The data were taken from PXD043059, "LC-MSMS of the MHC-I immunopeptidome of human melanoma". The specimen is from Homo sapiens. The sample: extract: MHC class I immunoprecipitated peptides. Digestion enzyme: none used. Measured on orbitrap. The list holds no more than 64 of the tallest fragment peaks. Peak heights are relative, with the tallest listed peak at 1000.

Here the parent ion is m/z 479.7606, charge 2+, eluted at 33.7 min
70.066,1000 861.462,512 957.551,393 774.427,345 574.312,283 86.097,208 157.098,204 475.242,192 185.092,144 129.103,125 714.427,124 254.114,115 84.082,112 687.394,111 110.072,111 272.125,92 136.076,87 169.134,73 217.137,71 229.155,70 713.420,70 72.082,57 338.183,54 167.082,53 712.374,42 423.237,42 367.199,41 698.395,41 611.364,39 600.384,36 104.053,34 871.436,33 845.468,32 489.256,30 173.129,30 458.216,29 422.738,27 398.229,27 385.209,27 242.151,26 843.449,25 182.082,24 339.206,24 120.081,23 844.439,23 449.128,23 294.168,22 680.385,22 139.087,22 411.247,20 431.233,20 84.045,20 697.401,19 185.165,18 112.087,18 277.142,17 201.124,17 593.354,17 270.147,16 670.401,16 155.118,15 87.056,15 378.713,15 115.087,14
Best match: PSSIVHRY
Probability: 0.99
Modified residues: none | Molecular formula: C43H67N13O12 | Monoisotopic mass: 957.5032 Da | Precursor error: +3.6 ppm | Source protein: EGF-containing fibulin-like extracellular matrix protein 2 (EFEMP2, O95967) | Species: Homo sapiens | Neutral mass: 957.507 Da
Interpreted peaks:
70.066,1000 [P immonium] 861.462,512 [y7] 957.551,393 [n/a] 774.427,345 [y6] 574.312,283 [y4] 86.097,208 [L/I immonium] 157.098,204 [a2] 475.242,192 [y3] 185.092,144 [b2] 129.103,125 [n/a] 714.427,124 [n/a] 254.114,115 [b3-H2O] 84.082,112 [n/a] 687.394,111 [y5] 110.072,111 [H immonium] 272.125,92 [b3] 136.076,87 [Y immonium] 169.134,73 [n/a] 217.137,71 [n/a] 229.155,70 [n/a] 713.420,70 [n/a] 72.082,57 [V immonium] 338.183,54 [y2] 167.082,53 [b2-H2O] 712.374,42 [n/a] 423.237,42 [n/a] 367.199,41 [b4-H2O] 698.395,41 [n/a] 611.364,39 [n/a] 600.384,36 [n/a] 104.053,34 [n/a] 871.436,33 [n/a] 845.468,32 [n/a] 489.256,30 [n/a] 173.129,30 [int SI-CO] 458.216,29 [y3-NH3] 422.738,27 [n/a] 398.229,27 [n/a] 385.209,27 [b4] 242.151,26 [n/a] 843.449,25 [y7-H2O] 182.082,24 [y1] 339.206,24 [n/a] 120.081,23 [n/a] 844.439,23 [y7-NH3] 449.128,23 [n/a] 294.168,22 [int HR] 680.385,22 [n/a] 139.087,22 [n/a] 411.247,20 [n/a] 431.233,20 [y7^2+] 84.045,20 [n/a] 697.401,19 [n/a] 185.165,18 [n/a] 112.087,18 [R-NH3 immonium] 277.142,17 [n/a] 201.124,17 [int SI] 593.354,17 [n/a] 270.147,16 [n/a] 670.401,16 [n/a] 155.118,15 [n/a] 87.056,15 [n/a] 378.713,15 [y6-H2O^2+] 115.087,14 [n/a]